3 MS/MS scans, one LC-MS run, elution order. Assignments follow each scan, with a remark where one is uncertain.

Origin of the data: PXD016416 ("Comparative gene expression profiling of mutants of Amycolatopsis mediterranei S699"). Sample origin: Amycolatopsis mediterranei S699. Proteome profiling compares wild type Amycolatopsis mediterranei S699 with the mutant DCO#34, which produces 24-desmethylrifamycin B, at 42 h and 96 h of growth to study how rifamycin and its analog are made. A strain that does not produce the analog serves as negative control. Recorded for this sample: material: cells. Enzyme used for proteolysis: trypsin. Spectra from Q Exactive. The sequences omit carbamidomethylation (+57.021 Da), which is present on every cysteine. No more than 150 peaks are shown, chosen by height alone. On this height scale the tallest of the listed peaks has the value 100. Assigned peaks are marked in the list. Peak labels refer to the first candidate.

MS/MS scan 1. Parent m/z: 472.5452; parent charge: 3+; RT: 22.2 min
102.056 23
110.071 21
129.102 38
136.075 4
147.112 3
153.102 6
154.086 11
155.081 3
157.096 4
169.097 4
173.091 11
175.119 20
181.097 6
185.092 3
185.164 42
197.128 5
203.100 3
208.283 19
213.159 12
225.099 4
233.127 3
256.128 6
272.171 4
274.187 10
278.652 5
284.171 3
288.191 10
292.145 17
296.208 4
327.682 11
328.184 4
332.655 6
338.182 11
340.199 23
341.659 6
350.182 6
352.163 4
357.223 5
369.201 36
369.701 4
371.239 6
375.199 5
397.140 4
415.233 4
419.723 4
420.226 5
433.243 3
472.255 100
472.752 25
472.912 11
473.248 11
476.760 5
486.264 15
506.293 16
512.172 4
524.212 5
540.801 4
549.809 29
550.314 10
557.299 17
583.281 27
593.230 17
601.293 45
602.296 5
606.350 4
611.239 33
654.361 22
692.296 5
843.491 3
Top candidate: no peptide assigned
Observed mass: 1414.614 Da

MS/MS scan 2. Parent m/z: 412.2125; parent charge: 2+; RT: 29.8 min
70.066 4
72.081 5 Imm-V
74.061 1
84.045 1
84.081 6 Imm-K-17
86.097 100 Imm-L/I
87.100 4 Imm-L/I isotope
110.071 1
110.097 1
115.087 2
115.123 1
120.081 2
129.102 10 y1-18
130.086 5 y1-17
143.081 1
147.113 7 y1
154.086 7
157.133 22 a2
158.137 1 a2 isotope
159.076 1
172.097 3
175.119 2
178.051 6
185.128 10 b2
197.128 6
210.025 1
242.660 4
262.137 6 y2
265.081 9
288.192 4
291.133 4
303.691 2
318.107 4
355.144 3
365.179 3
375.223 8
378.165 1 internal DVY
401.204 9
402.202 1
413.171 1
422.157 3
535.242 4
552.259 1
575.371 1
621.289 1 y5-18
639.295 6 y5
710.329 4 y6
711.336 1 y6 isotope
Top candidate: IADVYDK (low, 60%)
Observed mass: 822.410 Da

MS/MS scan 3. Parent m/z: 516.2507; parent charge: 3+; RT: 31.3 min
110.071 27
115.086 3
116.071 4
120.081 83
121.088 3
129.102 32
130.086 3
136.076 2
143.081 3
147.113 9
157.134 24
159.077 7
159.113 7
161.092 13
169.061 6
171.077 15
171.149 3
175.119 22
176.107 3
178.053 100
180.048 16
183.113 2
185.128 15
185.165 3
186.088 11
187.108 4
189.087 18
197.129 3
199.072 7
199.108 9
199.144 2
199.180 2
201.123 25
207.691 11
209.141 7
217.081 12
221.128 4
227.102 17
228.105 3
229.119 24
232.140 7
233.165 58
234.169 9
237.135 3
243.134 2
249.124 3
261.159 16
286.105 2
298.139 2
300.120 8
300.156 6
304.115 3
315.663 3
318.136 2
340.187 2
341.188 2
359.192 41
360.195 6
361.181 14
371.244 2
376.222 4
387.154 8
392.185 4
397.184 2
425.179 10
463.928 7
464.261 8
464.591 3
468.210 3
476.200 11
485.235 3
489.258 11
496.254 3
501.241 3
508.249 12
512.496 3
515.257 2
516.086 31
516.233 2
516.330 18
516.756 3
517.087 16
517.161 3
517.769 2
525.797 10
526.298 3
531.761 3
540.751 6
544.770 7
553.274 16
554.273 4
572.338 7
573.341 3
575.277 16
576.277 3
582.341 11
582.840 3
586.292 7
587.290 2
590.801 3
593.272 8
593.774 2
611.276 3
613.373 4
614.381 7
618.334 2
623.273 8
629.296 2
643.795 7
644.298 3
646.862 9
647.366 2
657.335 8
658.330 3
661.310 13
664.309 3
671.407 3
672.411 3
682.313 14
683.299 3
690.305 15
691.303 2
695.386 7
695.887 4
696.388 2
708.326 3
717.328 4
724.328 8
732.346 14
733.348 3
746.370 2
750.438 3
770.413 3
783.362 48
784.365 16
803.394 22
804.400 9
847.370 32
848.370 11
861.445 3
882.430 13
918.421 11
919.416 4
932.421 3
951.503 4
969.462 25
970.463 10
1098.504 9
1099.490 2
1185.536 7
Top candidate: no peptide assigned
Observed mass: 1545.730 Da
A peptide near this m/z would explain some peaks: LADAGDWQR, charge 2, m/z 516.25; its peaks: 175.12 y1; 185.13 b2; 300.16 b3; 489.26 y3; 661.31 y5; 732.35 y6; 847.37 y7